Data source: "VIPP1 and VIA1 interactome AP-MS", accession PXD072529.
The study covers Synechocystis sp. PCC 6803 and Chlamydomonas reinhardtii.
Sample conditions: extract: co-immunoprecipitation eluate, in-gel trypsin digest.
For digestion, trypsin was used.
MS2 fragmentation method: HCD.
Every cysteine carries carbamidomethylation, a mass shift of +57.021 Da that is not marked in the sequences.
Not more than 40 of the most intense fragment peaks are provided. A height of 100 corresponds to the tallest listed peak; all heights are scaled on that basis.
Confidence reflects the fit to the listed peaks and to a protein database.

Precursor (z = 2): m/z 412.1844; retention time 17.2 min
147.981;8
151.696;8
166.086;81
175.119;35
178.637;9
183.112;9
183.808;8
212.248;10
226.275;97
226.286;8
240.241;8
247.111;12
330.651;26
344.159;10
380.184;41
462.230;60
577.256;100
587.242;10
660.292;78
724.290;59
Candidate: VM[+15.9949]DSAER (99%)
Modifications: oxidation on M2
Elemental formula: C31H54N10O14S
Calculated monoisotopic mass: 822.3542 Da
Matched intensity: 58%
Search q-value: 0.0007
Protein match: Uncharacterized protein (CHLRE_12g535851v5, A0A2K3D552)
Residues: 59-65
Species: Chlamydomonas reinhardtii
Assignments:
* 175.12 = y1
* 183.11 = b2-CH4SO
* 247.11 = b2
* 380.18 = precursor-CH4SO 2+
* 462.23 = y4
* 577.26 = y5
* 660.29 = y6-CH4SO
* 724.29 = y6